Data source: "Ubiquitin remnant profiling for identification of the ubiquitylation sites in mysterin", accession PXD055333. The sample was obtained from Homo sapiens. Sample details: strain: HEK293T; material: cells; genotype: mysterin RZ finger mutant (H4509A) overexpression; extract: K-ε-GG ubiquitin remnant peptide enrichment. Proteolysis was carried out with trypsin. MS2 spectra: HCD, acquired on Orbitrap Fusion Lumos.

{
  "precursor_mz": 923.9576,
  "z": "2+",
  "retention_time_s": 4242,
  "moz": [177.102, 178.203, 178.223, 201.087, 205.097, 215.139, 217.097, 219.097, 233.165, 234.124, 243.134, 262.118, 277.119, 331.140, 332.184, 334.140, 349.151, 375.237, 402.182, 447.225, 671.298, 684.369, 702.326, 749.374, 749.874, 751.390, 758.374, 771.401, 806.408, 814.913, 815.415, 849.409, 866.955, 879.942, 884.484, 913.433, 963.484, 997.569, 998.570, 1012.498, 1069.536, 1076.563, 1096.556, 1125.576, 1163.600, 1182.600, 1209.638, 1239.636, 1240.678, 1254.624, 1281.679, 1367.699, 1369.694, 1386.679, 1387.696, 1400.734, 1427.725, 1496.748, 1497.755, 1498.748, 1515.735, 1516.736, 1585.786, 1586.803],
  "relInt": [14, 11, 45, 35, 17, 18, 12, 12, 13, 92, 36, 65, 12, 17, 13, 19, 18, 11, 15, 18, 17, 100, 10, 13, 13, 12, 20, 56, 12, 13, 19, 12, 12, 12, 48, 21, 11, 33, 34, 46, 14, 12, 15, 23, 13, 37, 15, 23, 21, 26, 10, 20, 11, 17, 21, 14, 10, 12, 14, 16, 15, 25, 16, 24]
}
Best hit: NFSAGGHK(+114.04)VGLGFELEA (0.99)
PTMs: a diglycine remnant of ubiquitin on K8; Formula: C82H123N23O26; Calculated monoisotopic mass: 1845.9010 Da; Precursor mass error: -0.2 ppm; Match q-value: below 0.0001; From protein: Non-selective voltage-gated ion channel VDAC3 (VDAC3, Q9Y277); Observed mass: 1845.901 Da
Assigned peaks: 201.087 -> y2-H2O; 219.097 -> y2; 234.124 -> a2; 262.118 -> b2; 331.140 -> b3-H2O; 332.184 -> y3; 334.140 -> int. GFE; 349.151 -> b3; 402.182 -> b4-H2O; 447.225 -> int. LGFE; 671.298 -> b7; 749.374 -> b14-H2O^2+; 749.874 -> y14^2+; 758.374 -> b14^2+; 806.408 -> b15-NH3^2+; 814.913 -> b15^2+; 815.415 -> b15^2+ M+1; 913.433 -> b8; 1012.498 -> b9; 1069.536 -> b10; 1182.600 -> b11; 1239.636 -> b12; 1386.679 -> b13; 1427.725 -> y13; 1498.748 -> y14; 1515.735 -> b14; 1516.736 -> b14 M+1; 1585.786 -> y15; 1586.803 -> y15 M+1